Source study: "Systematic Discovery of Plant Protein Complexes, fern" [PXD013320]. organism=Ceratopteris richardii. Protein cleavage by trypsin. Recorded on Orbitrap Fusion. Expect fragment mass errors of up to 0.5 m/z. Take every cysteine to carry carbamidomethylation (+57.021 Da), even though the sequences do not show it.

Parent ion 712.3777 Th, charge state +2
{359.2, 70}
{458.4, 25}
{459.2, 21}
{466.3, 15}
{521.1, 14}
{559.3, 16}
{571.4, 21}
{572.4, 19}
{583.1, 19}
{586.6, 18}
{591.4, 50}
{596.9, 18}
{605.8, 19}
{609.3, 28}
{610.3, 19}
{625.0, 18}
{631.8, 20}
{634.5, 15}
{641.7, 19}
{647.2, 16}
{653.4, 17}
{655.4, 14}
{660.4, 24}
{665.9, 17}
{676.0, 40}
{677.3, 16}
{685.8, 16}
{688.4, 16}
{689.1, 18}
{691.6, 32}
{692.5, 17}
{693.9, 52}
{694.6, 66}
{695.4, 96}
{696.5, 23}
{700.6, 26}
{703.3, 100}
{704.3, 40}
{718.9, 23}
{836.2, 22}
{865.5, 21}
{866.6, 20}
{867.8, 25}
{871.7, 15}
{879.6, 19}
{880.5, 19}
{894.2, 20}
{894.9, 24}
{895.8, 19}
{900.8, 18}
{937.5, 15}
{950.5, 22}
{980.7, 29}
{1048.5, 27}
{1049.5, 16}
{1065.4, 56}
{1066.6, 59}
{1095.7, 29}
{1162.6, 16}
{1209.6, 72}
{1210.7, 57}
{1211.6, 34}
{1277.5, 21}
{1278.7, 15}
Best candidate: DVDNDFFLVLVK, 99%
Mods: none
Error: +1.0 ppm
Share of listed intensity explained: 31%
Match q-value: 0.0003
Observed mass: 1422.741 Da
Residues whose order the peaks leave open: D1-V2, D3-N4, L10-V11
Fragment matches:
- y3, 359.2
- y4, 458.4
- b5, 559.3
- y5, 571.4
- b6-H2O, 688.4
- parent-H2O++, 703.3
- y7, 865.5
- y8, 980.7
- b9-NH3, 1048.5
- b9-NH3 13C, 1049.5
- b9, 1065.4
- y10, 1209.6
- y10 13C, 1210.7
- b11, 1277.5
- b11 13C, 1278.7